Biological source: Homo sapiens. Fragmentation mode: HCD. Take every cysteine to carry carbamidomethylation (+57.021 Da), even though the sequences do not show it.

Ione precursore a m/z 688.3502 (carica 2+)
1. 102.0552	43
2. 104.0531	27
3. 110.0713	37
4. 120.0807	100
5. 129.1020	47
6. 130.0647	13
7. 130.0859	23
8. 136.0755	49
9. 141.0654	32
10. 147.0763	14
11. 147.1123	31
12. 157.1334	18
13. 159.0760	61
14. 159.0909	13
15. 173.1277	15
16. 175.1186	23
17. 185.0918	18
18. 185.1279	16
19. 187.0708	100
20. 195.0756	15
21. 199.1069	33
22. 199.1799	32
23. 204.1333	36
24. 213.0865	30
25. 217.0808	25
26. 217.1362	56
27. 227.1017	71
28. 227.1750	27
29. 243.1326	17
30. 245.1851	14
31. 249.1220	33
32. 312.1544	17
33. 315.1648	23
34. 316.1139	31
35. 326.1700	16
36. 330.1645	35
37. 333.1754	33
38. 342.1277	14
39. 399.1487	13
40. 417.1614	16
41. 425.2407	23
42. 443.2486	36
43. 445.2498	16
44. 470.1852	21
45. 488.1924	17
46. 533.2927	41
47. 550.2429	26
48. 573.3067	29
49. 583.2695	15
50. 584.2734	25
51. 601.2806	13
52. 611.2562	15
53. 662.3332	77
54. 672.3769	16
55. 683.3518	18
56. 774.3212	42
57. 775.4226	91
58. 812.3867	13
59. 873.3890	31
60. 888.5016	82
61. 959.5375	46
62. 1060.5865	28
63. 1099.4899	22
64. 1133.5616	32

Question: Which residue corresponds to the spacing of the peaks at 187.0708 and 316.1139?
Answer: Observed difference: 129.0431. Matching residue: glutamate (E). Residue mass: 129.0426.

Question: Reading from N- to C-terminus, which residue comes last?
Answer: K, lysine.

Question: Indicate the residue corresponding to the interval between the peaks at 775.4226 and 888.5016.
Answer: That is a gap of 113.0790, so it matches leucine or isoleucine (L/I) (residue mass 113.0841).

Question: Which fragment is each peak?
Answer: 147.1123 -> y1 +K; 204.1333 -> y2 +G; 333.1754 -> y3 +E; 533.2927 -> y5 +SI; 662.3332 -> y6 +E; 775.4226 -> y7 +I; 888.5016 -> y8 +L; 959.5375 -> y9 +A; 1060.5865 -> y10 +T; 187.0708 -> b2 +GE; 316.1139 -> b3 +E; 417.1614 -> b4 +T; 488.1924 -> b5 +A; 601.2806 -> b6 +L; 129.1020 -> y1-H2O; 130.0859 -> y1-NH3; 315.1648 -> y3-H2O; 399.1487 -> b4-H2O; 470.1852 -> b5-H2O; 583.2695 -> b6-H2O; 159.0760 -> a2; 312.1544 -> int IES-H2O; 330.1645 -> int IES; 443.2486 -> int LIES; 102.0552 -> imm. E

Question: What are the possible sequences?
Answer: GEETALIESIEGK
Confidence: 99%
Also possible: none

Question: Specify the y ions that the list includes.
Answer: y1, y2, y3, y5, y6, y7, y8, y9 and y10.

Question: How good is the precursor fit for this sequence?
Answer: The theoretical m/z is 688.3512, which gives an error of -1.4 ppm.